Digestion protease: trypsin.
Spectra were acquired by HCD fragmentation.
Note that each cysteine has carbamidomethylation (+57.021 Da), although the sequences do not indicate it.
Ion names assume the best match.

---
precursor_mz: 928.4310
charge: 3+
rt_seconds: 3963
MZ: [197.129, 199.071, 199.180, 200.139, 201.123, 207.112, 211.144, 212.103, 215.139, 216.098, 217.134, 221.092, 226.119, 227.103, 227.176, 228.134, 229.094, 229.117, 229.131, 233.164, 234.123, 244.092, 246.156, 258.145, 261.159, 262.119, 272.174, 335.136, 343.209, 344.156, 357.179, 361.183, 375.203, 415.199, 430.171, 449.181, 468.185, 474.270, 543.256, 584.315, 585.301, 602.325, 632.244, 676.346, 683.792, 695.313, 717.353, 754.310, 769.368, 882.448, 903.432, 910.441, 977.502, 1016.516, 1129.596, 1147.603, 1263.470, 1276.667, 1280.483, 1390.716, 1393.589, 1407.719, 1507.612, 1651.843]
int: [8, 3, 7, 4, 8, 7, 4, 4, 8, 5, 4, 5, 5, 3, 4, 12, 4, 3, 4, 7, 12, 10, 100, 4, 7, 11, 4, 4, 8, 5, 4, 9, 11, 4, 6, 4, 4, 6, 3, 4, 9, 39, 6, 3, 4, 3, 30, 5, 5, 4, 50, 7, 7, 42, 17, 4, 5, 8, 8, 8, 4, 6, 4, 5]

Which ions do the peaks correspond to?
ion	m/z
int LL-CO	199.18
int IN-CO	200.14
int LD-CO	201.12
int DQ-CO	216.10
b(2)+	221.09
int LL	227.18
int IN	228.13
int NN	229.09
int LD	229.12
y(2)-NH3+	229.13
int FL-CO	233.16
int NF-CO	234.12
int DQ	244.09
y(2)+	246.16
int FL	261.16
int NF	262.12
b(3)+	335.14
y(3)-NH3+	344.16
int DQL	357.18
y(3)+	361.18
int INF	375.20
int LWD	415.20
int WDQ	430.17
b(4)+	449.18
y(4)+	474.27
int LWDQ	543.26
y(5)-H2O+	584.32
y(5)-NH3+	585.30
y(5)+	602.33
b(6)-H2O+	632.24
y(6)+	717.35
b(14)++	754.31
y(7)+	903.43
y(8)+	1016.52
y(9)+	1129.60
b(12)-NH3+	1263.47
y(10)+	1276.67
b(12)+	1280.48
y(11)+	1390.72
b(13)+	1393.59
b(14)+	1507.61

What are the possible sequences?
YGNNNSYGHDSAINFLLWDQLDAR [99%]

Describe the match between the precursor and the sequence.
The calculated m/z is 928.4318, so the error is -0.9 ppm.

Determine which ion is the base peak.
The peak at m/z 246.156 comes from y(2)+, that is, the last 2 residues (AR), charge 1+.

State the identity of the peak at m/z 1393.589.
m/z 1393.589 represents b(13)+, namely the first 13 residues (YGNNNSYGHDSAI), charge 1+.